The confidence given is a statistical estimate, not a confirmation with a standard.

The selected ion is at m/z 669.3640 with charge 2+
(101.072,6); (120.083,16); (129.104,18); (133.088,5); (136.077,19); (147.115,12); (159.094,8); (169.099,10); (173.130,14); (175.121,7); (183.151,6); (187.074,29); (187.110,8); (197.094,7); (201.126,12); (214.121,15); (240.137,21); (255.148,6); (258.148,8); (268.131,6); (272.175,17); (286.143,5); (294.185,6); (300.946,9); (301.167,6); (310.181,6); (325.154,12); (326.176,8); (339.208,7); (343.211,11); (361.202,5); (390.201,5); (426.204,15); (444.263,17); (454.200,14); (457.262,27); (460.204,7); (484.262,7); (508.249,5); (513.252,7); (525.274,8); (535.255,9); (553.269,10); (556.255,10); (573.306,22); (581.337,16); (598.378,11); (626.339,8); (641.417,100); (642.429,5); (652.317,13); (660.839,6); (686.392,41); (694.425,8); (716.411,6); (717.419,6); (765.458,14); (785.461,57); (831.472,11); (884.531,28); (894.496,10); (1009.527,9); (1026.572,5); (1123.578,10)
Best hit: N(-nh3)GIGEVVLETAPR (more likely than not)
Observed mass: 1336.713 Da
Fragment ions: 785.461 -> y7, 686.392 -> y6, 884.531 -> y8, 573.306 -> y5, 240.137 -> a3, 444.263 -> y4, 272.175 -> y2, 426.204 -> a5, 454.200 -> b5, 325.154 -> b4, 343.211 -> y3, 553.269 -> b6, 535.255 -> b6-H2O, 525.274 -> a6, 175.121 -> y1, 255.148 -> y2-NH3, 268.131 -> b3, 286.143 -> internal-GEV

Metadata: Conditions of this sample: material: bacterial cells; medium: meat simulation medium; time: exponential growth phase. Proteolysis: trypsin. Measured on Q Exactive HF-X (HCD).